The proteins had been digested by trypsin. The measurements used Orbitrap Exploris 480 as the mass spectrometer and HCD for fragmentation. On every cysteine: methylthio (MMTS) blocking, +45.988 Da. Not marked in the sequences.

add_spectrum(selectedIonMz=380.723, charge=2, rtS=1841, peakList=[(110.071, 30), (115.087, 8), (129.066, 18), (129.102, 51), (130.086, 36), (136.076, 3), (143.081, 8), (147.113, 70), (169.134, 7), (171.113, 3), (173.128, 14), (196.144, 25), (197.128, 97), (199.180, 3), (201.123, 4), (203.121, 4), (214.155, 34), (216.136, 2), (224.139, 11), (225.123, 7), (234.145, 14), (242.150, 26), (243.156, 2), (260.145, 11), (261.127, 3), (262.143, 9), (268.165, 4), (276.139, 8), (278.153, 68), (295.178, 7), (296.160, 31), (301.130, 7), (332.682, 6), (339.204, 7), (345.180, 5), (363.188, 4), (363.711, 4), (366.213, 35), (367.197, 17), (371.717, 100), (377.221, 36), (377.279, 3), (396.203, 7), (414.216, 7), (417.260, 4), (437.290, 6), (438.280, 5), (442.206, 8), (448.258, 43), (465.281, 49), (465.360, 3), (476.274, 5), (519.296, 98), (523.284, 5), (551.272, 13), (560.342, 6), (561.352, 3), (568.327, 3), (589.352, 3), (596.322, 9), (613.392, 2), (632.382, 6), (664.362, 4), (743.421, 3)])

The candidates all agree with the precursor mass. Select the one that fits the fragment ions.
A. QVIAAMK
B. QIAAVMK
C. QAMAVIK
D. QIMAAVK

Answer: B (QIAAVMK).

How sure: firm, 99%
Peak labels: 147.113 y(1)+, 278.153 y(2)+, 377.221 y(3)+, 448.258 y(4)+, 519.296 y(5)+, 632.382 y(6)+, 242.150 b(2)+, 129.102 y(1)-H2O+, 130.086 y(1)-NH3+, 261.127 y(2)-NH3+, 224.139 b(2)-H2O+, 225.123 b(2)-NH3+, 295.178 b(3)-H2O+, 296.160 b(3)-NH3+, 366.213 b(4)-H2O+, 367.197 b(4)-NH3+, 465.281 b(5)-H2O+, 596.322 b(6)-H2O+, 214.155 a(2)+, 371.717 precursor-H2O++, 115.087 int(AA-CO), 143.081 int(AA), 171.113 int(AV), 243.156 b(2)+ M+1